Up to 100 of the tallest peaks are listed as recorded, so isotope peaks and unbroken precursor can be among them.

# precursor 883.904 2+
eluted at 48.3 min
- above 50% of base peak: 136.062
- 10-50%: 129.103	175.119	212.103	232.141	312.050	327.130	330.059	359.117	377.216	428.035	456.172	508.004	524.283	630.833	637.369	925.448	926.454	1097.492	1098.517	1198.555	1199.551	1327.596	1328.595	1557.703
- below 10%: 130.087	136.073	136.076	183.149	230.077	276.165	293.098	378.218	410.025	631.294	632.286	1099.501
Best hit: LPNDETGDC(cam)QLFTTR, 0.99
Chemical formula: C73H115N21O28S
Calculated mass: 1765.7941 Da
Matched intensity: 48%
Bonds covered: 9 of 14
Protein match: D-amino acid dehydrogenase (dadA, A6TAW4)
Organism: Klebsiella pneumoniae
Measured neutral mass: 1765.793 Da
Marked peaks:
175.12,y1
183.15,a2
276.17,y2
327.13,internal PND
359.12,internal NDE
377.22,y3
378.22,y3 13C
456.17,internal PNDE
524.28,y4
637.37,y5
925.45,y7
926.45,y7 13C
1097.49,y9
1198.56,y10
1199.55,y10 13C
1327.60,y11
1328.60,y11 13C

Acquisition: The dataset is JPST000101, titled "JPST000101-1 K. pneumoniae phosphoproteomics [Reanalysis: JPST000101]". Source organism: Klebsiella pneumoniae. Experimental condition: extract: phosphopeptide enrichment. The protein sample was treated with trypsin for digestion. The peptides were measured on TripleTOF 5600.